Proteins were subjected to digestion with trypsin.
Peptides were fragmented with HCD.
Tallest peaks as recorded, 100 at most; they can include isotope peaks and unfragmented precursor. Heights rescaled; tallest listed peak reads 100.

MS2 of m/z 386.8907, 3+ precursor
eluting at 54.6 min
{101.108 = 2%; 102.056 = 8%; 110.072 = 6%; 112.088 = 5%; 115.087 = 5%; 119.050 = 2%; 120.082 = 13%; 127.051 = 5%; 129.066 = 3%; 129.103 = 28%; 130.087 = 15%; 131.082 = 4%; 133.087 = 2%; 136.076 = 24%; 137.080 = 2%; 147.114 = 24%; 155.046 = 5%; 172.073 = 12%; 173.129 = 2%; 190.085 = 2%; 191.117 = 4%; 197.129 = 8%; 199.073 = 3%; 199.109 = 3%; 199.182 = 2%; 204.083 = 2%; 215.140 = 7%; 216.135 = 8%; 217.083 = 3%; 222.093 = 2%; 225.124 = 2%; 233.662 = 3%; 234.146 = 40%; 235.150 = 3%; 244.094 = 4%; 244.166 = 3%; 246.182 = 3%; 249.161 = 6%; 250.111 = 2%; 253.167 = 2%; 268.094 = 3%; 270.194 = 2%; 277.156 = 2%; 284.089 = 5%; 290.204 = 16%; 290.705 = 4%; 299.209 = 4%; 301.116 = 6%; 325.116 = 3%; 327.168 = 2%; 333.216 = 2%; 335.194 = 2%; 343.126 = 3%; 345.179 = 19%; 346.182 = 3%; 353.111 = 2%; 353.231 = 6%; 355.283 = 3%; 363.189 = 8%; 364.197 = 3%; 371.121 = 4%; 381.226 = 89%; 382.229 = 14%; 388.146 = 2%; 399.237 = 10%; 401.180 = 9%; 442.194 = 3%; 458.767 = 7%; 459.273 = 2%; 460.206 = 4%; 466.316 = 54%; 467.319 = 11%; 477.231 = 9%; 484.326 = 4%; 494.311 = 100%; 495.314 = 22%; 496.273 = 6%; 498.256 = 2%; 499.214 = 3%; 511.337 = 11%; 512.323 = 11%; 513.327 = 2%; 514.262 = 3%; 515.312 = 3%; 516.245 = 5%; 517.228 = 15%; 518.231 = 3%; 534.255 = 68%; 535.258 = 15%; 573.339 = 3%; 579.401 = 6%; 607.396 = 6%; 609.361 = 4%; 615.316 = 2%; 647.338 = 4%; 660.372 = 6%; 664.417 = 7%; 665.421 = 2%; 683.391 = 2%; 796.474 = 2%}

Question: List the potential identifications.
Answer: EIRLIGNESK
Certainty: 0.99

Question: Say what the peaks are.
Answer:
494.311 b4-H2O
381.226 b3-H2O
534.255 y5
234.146 y2
129.103 y1-H2O
147.114 y1
495.314 b4-H2O M+1
345.179 y3-H2O
130.087 y1-NH3
517.228 y5-NH3
535.258 y5 M+1
382.229 b3-H2O M+1
172.073 int(GN)
512.323 b4
399.237 b3
477.231 y4
216.135 y2-H2O
102.056 a1
363.189 y3
215.140 a2
458.767 y8²⁺
664.417 b6-H2O
607.396 b5-H2O
301.116 int(GNE)
112.088 immonium R-NH3
516.245 y5-H2O
460.206 y4-NH3
647.338 y6
244.094 int(NE)
484.326 a4
191.117 b3-H2O²⁺
518.231 y5-NH3 M+1
346.182 y3-H2O M+1
235.150 y2 M+1
217.083 int(ES)
515.312 y9²⁺
199.073 int(ES-H2O)
388.146 int(GNES)
665.421 b6-H2O M+1
513.327 b4 M+1
270.194 int(IR)
225.124 b2-H2O
459.273 y8²⁺ M+1
101.108 immonium K
796.474 b7

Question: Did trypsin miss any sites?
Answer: 1, C-terminal to R3.

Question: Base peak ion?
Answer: Peak m/z 494.311 -> b4-H2O: the first 4 residues (EIRL), charge 1+ after loss of water.

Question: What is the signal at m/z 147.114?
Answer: The ion observed at m/z 147.114 is y1. It represents the last residue (K), charge 1+.

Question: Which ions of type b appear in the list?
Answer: b3, b4 and b7.